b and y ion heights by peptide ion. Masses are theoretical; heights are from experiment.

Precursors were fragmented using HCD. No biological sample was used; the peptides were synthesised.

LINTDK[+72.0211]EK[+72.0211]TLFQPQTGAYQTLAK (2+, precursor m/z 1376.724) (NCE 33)
147.11/106 = y1
218.15/104 = y2
227.18/80 = b2
331.23/96 = y3
432.28/200 = y4
560.34/121 = y5
723.40/180 = y6
851.46/171 = y8
886.45/90 = b7
952.51/274 = y9
1177.62/999 = y11
1452.75/188 = y13

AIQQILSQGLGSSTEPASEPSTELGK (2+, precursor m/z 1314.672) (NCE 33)
147.11/87 = y1
204.13/100 = y2
313.19/254 = b3
441.25/344 = b4
547.31/77 = y5
554.33/258 = b5
667.41/86 = b6
731.39/999 = y7
860.44/94 = y8
947.47/176 = y9
1115.56/618 = y11
1576.73/214 = y16
1746.84/85 = y18

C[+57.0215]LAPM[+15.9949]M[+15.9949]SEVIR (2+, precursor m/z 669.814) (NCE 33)
175.12/175 = y1
288.20/73 = y2
387.27/59 = y3
449.21/54 = y7(2+)
497.74/999 = y8(2+)
516.31/37 = y4
533.26/168 = y9(2+)
603.35/142 = y5
750.38/152 = y6
897.42/109 = y7
994.47/642 = y8
1065.51/260 = y9